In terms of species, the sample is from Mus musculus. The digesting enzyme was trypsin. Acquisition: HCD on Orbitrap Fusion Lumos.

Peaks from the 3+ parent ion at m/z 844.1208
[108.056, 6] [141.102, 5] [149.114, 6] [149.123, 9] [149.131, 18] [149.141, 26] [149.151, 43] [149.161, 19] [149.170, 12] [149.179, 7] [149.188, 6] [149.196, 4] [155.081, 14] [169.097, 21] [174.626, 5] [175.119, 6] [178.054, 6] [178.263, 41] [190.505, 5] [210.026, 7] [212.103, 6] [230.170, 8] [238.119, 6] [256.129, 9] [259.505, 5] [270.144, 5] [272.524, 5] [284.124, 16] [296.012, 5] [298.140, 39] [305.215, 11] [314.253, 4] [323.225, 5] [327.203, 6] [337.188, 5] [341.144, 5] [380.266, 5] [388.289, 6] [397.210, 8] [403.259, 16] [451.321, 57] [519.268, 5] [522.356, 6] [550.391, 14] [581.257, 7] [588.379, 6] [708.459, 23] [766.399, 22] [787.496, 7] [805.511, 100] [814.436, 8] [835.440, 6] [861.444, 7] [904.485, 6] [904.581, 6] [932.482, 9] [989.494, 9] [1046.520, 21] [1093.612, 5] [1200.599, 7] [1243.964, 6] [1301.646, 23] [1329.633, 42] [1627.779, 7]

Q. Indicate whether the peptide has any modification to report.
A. Yes, carbamidomethylation on C6 and a TMTpro tag on K22.

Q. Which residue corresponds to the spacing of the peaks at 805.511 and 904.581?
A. A residue mass of 99.068, that of valine (V), matches the observed gap of 99.070.

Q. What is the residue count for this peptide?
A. The peptide is 22 residues long.

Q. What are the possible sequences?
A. FRVLAC(+57.02)NAGGPGEPAEVPGTVK(+304.21) (99%)

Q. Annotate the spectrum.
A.
* 212.103 = internal GGP
* 238.119 = internal PGT-H2O
* 256.129 = internal PGT
* 284.124 = internal PGE
* 298.140 = internal EPA
* 305.215 = whole tag
* 341.144 = internal GPGE
* 397.210 = internal PAEV
* 403.259 = y5++
* 451.321 = y1
* 550.391 = y2
* 581.257 = internal PGEPAE
* 708.459 = y4
* 787.496 = y5-H2O
* 805.511 = y5
* 861.444 = b7
* 904.485 = a8
* 904.581 = y6
* 932.482 = b8
* 989.494 = b9
* 1046.520 = b10
* 1200.599 = b12
* 1301.646 = a13
* 1329.633 = b13

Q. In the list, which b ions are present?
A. b7, b8, b9, b10, b12 and b13.

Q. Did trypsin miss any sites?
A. 1 in total, after R2.

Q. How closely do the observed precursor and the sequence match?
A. theoretical_mz=844.1184; error=+2.8 ppm.